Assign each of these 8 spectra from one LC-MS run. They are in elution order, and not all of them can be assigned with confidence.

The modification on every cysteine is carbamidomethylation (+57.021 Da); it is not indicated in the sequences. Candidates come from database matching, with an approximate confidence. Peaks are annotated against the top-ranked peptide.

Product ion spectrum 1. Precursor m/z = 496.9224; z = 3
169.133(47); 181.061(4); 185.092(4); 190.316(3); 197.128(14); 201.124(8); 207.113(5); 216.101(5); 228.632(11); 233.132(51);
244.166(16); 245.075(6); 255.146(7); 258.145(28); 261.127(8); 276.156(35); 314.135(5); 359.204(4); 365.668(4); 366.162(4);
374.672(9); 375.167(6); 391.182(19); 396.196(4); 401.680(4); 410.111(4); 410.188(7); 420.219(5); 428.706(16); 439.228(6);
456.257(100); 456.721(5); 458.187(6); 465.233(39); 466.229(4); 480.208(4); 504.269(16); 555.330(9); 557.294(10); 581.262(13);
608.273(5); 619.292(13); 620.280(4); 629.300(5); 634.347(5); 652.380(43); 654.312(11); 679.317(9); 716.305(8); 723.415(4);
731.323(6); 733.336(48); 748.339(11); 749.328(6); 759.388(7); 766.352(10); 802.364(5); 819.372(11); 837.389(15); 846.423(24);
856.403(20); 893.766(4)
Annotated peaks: y3+ 359.20, y4+ 456.26, y4++ 228.63, y5+ 555.33, y6+ 652.38, y7+ 723.42, b6+ 679.32, b7+ 766.35, b8+ 837.39, y2-NH3+ 255.15, y4-NH3+ 439.23, b7-H2O+ 748.34, b7-NH3+ 749.33, b7-H2O++ 374.67, b7-NH3++ 375.17, b8-H2O+ 819.37, b8-H2O++ 410.19
Interpretation: QIHDNASAPVPSPR
Match confidence: confident
Share of listed intensity explained: 32%
Bond coverage: 6 of 13

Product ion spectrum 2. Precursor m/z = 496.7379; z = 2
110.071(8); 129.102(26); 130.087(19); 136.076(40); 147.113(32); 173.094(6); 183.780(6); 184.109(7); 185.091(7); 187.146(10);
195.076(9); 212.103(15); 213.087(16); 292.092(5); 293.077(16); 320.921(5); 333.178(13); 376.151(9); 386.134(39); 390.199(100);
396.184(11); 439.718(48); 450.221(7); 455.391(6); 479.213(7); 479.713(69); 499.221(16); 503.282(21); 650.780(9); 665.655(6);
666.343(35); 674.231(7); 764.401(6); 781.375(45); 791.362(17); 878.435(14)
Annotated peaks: y1+ 147.11, y3+ 333.18, y4+ 390.20, y5+ 503.28, y6+ 666.34, y7+ 781.38, y8+ 878.44, y8++ 439.72, b2+ 212.10, y1-H2O+ 129.10, y1-NH3+ 130.09, b2-NH3+ 195.08, a2+ 184.11, internal PD-CO 185.09, internal PD 213.09, internal PDY 376.15, immonium Y 136.08
Interpretation: NPDYIGGEK
Match confidence: confident
Share of listed intensity explained: 64%
Bond coverage: 7 of 8

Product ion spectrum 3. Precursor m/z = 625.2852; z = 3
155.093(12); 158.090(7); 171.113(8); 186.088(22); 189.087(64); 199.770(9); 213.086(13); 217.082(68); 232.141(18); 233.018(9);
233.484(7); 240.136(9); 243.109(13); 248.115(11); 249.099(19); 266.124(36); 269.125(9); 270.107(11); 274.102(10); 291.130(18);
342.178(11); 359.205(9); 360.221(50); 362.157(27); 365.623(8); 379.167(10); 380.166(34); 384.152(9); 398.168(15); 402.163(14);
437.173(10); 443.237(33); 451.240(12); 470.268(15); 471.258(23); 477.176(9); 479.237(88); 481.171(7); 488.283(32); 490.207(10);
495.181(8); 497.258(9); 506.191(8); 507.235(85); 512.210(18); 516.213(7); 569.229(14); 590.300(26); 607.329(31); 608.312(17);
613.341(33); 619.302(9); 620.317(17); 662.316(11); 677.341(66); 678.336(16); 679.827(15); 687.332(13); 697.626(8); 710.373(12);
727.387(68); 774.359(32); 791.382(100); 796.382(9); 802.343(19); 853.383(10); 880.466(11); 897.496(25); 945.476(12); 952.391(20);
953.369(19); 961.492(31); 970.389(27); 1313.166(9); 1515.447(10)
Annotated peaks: y2+ 232.14, y4+ 507.24, y5+ 620.32, y6+ 677.34, y7+ 791.38, y9+ 961.49, y13++ 679.83, b2+ 217.08, b3+ 274.10, b4+ 402.16, b11+ 970.39, y4-CH4SO+ 443.24, y4-NH3+ 490.21, y6-CH4SO+ 613.34, y7-CH4SO+ 727.39, y7-NH3+ 774.36, y9-CH4SO+ 897.50, b4-H2O+ 384.15, b11-NH3+ 953.37, a2+ 189.09, internal GQG 243.11, internal GPD 270.11, internal GLNG 342.18, internal PDGQ 398.17
Interpretation: SEGQGGPDGQGLNGIM(ox)QGR
Match confidence: confident
Share of listed intensity explained: 49%
Bond coverage: 11 of 18

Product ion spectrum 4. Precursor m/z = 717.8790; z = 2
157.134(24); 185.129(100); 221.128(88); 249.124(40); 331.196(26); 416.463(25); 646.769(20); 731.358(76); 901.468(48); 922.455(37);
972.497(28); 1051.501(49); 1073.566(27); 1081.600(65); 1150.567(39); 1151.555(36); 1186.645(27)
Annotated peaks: y7+ 731.36, y9+ 901.47, y10+ 972.50, y11+ 1073.57, y12+ 1186.65, b2+ 249.12, a2+ 221.13
Interpretation: TFLTAGLPSVGDEK
Match confidence: probable
Share of listed intensity explained: 44%
Bond coverage: 5 of 13

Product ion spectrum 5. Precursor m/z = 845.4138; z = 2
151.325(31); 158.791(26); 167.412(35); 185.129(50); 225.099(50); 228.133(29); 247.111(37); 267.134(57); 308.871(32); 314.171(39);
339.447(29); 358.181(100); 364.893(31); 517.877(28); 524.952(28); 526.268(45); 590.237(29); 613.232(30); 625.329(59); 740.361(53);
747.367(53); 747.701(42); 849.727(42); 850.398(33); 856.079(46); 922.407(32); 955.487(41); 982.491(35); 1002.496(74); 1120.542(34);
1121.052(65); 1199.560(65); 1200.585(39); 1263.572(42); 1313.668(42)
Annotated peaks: y4+ 526.27, y5+ 625.33, y6+ 740.36, y8+ 1002.50, y10+ 1263.57, b2+ 185.13, b3+ 314.17
Interpretation: LAELNM(ox)YVDVTSYR
Match confidence: probable
Share of listed intensity explained: 24%
Bond coverage: 7 of 13

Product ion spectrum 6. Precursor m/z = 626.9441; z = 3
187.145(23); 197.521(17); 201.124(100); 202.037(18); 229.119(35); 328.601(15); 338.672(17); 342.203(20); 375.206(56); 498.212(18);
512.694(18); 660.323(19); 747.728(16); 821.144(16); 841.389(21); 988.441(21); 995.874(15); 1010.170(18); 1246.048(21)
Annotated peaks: y3+ 375.21, y7+ 841.39, y8+ 988.44, b2+ 229.12, b3+ 342.20, a2+ 201.12
Interpretation: DLLTGDEM(ox)FTDSYPMK
Match confidence: probable
Share of listed intensity explained: 52%
Bond coverage: 5 of 15

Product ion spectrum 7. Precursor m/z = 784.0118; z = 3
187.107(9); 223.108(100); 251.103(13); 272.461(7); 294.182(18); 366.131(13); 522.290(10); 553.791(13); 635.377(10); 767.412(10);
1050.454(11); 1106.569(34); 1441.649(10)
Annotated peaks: y2+ 294.18, y4+ 522.29, y5+ 635.38, y12+ 1441.65, y18++ 1050.45, b2+ 251.10, b3+ 366.13, a2+ 223.11
Interpretation: SYDATSHFESTCDDVLDIFK
Match confidence: probable
Share of listed intensity explained: 72%
Bond coverage: 6 of 19

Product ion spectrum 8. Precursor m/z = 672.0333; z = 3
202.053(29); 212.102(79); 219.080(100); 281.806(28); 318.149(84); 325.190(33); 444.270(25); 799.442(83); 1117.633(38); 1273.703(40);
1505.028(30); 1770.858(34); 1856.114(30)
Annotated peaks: y11+ 1273.70, y14++ 799.44, b2+ 219.08, b3+ 318.15, internal PN 212.10
Interpretation: AM(ox)VVPNIGVLLDHPTFFK
Match confidence: possible

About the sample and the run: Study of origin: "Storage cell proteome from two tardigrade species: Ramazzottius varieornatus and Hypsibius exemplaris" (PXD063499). Organisms in this study: Ramazzottius varieornatus and Hypsibius exemplaris. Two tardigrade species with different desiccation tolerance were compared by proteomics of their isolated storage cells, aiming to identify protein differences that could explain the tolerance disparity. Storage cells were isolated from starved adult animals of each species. Sample conditions: material: storage cells; treatment: starved 48 h. Digestion was done with trypsin. Acquired on Orbitrap Exploris 480 with HCD.